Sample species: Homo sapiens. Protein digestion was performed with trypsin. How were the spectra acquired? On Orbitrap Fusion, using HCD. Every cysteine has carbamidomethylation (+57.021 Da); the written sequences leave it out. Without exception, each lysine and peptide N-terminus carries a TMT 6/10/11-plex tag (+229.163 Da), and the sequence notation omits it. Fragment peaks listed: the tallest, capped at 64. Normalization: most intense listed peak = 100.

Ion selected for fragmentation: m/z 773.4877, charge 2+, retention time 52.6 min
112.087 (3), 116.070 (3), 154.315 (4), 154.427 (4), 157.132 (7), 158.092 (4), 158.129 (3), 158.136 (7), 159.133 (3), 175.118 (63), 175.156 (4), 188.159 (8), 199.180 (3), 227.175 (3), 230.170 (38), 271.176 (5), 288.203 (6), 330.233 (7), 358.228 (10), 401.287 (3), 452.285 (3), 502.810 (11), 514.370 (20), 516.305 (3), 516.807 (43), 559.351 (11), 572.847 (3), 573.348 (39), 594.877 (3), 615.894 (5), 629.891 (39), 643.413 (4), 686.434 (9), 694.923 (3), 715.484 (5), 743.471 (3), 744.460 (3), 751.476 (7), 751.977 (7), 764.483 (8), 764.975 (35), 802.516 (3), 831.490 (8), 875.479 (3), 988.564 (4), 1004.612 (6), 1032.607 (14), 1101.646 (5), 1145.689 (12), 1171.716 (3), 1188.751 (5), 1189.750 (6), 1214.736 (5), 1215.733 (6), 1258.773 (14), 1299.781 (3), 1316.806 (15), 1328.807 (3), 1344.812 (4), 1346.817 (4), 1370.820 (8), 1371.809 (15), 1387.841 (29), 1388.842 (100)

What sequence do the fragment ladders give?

The precursor ion (m/z 773.4877, charge 2+) has a neutral mass of 1544.961 Da.

y series, C-terminal residue first, counted from water plus a proton (19.018):
y1 175.118: +156.100 = R
y2 288.203: +113.085 = L/I
y3 401.287: +113.084 = L/I
y4 514.370: +113.083 = L/I
y5 643.413: +129.043 = E
y6 744.460: +101.047 = T
y7 831.490: +87.030 = S
y8 1188.751: +357.261 = K(+229.16)
End of the y ladder to MH+: 357.22 = Q with the terminal +229.16

The b-ion series, read from the N-terminus, with a start of 1.007 (one proton):
b1 358.228: +357.221 = Q with the terminal +229.16
b2 715.484: +357.256 = K(+229.16)
b3 802.516: +87.032 = S
b5 1032.607: +230.091 = a gap (could be E + T, or M + V, in either order)
b6 1145.689: +113.082 = L/I
b7 1258.773: +113.084 = L/I
The last b ion falls 269.18 short of MH+ minus water, which corresponds to a gap (could be L/I + R, in either order)

The matched peptide reads QKSTELLIR and has a calculated mass of 1544.966 Da. The mass differences alone cannot distinguish L from I.

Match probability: 99%
Fragment ions: {"y1": 175.118, "y2": 288.203, "y3": 401.287, "y4": 514.370, "y5": 643.413, "y6": 744.460, "y7": 831.490, "y8": 1188.751, "y8(2+)": 594.877, "b1": 358.228, "b2": 715.484, "b3": 802.516, "b4(2+)": 452.285, "b5": 1032.607, "b5(2+)": 516.807, "b6": 1145.689, "b6(2+)": 573.348, "b7": 1258.773, "b7(2+)": 629.891, "b8(2+)": 686.434, "y1-17": 158.092, "y2-17": 271.176, "y8-17": 1171.716, "a1": 330.233, "a5": 1004.612, "precursor-18(2+)": 764.483, "precursor-17(2+)": 764.975, "internal LL-28": 199.180, "internal LL": 227.175, "immonium R-17": 112.087, "whole tag": 230.170, "y8 isotope": 1189.750}